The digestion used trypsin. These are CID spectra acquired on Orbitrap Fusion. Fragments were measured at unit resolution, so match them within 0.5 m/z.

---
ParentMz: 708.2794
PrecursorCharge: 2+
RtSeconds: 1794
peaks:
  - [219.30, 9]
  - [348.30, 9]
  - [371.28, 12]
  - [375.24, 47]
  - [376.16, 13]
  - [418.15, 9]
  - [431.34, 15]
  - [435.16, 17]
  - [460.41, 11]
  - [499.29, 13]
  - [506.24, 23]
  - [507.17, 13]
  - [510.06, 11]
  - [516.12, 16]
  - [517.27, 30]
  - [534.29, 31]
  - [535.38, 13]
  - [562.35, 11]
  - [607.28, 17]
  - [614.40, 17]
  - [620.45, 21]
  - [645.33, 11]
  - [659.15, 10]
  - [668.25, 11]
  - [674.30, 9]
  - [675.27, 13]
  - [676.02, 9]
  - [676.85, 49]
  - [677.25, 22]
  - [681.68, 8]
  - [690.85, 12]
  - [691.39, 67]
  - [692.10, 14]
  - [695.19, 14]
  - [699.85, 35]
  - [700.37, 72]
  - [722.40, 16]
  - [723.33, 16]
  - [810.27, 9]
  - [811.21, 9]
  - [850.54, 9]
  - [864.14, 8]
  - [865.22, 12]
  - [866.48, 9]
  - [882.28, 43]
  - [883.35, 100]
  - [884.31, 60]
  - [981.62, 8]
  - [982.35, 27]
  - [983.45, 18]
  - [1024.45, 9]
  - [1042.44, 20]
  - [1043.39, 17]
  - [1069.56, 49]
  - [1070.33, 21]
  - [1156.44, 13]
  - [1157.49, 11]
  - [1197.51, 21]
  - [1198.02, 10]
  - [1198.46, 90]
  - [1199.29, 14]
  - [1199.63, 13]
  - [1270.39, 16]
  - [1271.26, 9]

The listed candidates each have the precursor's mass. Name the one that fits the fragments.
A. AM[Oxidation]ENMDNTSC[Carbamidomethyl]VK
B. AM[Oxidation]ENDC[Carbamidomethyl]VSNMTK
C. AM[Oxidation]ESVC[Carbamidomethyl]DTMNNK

It is C, AM[Oxidation]ESVC[Carbamidomethyl]DTMNNK. Compare the matched b and y ions: 4 for A, 4 for B and 11 for C.

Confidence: 99%
Peak assignments:
y(3) 375.24
y(4) 506.24
y(5) 607.28
y(6) 722.40
y(7) 882.28
y(8) 981.62
y(10) 1197.51
b(4) 435.16
b(5) 534.29
y(3) M+1 376.16
b(5) M+1 535.38